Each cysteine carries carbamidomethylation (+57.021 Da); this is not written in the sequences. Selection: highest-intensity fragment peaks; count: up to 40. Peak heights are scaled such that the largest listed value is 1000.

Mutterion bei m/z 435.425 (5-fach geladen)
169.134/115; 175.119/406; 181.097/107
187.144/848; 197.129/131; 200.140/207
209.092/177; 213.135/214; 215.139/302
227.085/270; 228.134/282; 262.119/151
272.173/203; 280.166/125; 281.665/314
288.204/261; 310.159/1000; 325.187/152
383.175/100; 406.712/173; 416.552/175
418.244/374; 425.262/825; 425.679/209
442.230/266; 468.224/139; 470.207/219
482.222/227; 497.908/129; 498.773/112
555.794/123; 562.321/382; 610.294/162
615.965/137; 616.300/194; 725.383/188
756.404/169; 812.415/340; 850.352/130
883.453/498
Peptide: LTIK[+226.0776]DEHNIASYHHIR
Reliability: 80%
Precursor neutral mass: 2172.089 Da
Marked peaks: y1 (175.119), a2 (187.144), b2-18 (197.129), int NI-28 (200.140), y3(2+) (213.135), b2 (215.139), int NI (228.134), y4(2+) (281.665), y2 (288.204), y6(2+) (406.712), y10(3+) (416.552), y3 (425.262), y7(2+) (442.230), int K[+226.0776]D (470.207), y12(3+) (497.908), y8(2+) (498.773), y9(2+) (555.794), y4 (562.321), y13(3+) (615.965), y13(3+) iso1 (616.300), y5 (725.383), y6 (812.415), y7 (883.453)

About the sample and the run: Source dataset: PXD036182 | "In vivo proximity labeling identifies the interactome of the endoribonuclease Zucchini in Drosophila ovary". The sample is from Drosophila melanogaster. Conditions of this sample: material: ovary; genotype: transgenic Zucchini-TurboID; treatment: bait: Zucchini-TurboID; extract: streptavidin-enriched biotinylated peptides. Protease for the digest: trypsin. MS instrument: Orbitrap Eclipse | fragmentation: HCD.